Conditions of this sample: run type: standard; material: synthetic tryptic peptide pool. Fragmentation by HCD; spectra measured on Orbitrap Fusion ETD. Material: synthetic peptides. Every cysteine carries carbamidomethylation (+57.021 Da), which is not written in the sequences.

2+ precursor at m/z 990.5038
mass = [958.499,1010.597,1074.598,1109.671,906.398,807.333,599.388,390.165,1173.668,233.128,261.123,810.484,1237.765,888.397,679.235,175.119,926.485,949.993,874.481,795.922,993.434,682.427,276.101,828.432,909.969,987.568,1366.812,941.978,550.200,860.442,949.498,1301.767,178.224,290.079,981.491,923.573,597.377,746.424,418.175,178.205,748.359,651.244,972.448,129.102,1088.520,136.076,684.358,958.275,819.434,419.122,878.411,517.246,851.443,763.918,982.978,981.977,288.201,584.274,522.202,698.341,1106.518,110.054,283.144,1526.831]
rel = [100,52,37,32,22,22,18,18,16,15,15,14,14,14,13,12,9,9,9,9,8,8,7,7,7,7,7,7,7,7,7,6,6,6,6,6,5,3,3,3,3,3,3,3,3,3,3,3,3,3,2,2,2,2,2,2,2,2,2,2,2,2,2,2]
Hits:
  PYECEKVSIQM(ox)PTIIR, 0.99
PTMs: oxidation on M11; Formula: C86H142N22O27S2; Precursor error: +3.7 ppm; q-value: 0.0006; Precursor neutral mass: 1978.993 Da
Peaks accounted for:
* 136.076 = immonium Y
* 175.119 = y1
* 233.128 = a2
* 261.123 = b2
* 276.101 = QM(ox) internal
* 288.201 = y2
* 290.079 = EC internal
* 390.165 = b3
* 418.175 = CEK internal
* 419.122 = ECE internal
* 517.246 = CEKV internal
* 522.202 = a4
* 550.200 = b4
* 599.388 = y5
* 651.244 = a5
* 679.235 = b5
* 682.427 = y6-CH4SO
* 746.424 = y6
* 763.918 = y13-CH4SO^2+
* 795.922 = y13^2+
* 807.333 = b6
* 810.484 = y7-CH4SO
* 828.432 = y14-CH4SO^2+
* 851.443 = y14-H2O^2+
* 860.442 = y14^2+
* 874.481 = y7
* 878.411 = a7
* 888.397 = b7-H2O
* 906.398 = b7
* 909.969 = y15-CH4SO^2+
* 923.573 = y8-CH4SO
* 941.978 = y15^2+
* 958.499 = p-CH4SO^2+
* 981.491 = p-H2O^2+
* 981.977 = p-NH3^2+
* 987.568 = y8
* 993.434 = b8
* 1010.597 = y9-CH4SO
* 1074.598 = y9
* 1088.520 = b9-H2O
* 1106.518 = b9
* 1109.671 = y10-CH4SO
* 1173.668 = y10
* 1237.765 = y11-CH4SO
* 1301.767 = y11
* 1366.812 = y12-CH4SO
* 1526.831 = y13-CH4SO